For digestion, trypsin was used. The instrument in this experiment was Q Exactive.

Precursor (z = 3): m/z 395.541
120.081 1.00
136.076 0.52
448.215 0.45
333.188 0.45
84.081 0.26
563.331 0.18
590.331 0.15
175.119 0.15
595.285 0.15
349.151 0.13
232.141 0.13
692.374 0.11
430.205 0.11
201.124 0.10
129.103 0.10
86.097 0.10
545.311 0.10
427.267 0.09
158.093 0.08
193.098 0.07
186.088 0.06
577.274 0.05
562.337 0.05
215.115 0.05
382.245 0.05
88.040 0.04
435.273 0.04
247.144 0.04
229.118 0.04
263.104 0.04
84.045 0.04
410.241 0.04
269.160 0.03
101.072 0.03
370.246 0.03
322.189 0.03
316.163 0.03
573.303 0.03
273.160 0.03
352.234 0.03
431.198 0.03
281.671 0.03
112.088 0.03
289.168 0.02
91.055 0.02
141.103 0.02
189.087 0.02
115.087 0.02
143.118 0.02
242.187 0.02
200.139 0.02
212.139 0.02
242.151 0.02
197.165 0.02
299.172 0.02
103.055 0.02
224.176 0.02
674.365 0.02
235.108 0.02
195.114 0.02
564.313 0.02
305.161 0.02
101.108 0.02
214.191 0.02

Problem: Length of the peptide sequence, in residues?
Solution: The peptide has 10 residues.

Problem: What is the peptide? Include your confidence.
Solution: KIQGYFDTGR, probability 99%

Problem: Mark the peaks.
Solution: y1+ 175.119, y2+ 232.141, y3+ 333.188, y4+ 448.215, y5+ 595.285, b2+ 242.187, b3+ 370.246, b4+ 427.267, b5+ 590.331, y1-NH3+ 158.093, y2-NH3+ 215.115, y3-NH3+ 316.163, y4-H2O+ 430.205, y5-H2O+ 577.274, b2-H2O+ 224.176, b3-H2O+ 352.234, b4-NH3+ 410.241, b5-NH3+ 573.303, a1+ 101.108, a2+ 214.191, a5+ 562.337, internal QG 186.088, internal FD-CO 235.108, internal IQ 242.151, internal FD 263.104, internal IQG 299.172, internal QGY 349.151, Imm-Q-NH3 84.045, Imm-K-NH3 84.081, Imm-L/I 86.097, Imm-D 88.040, Imm-Q 101.072, Imm-R-NH3 112.088, Imm-F 120.081, Imm-Y 136.076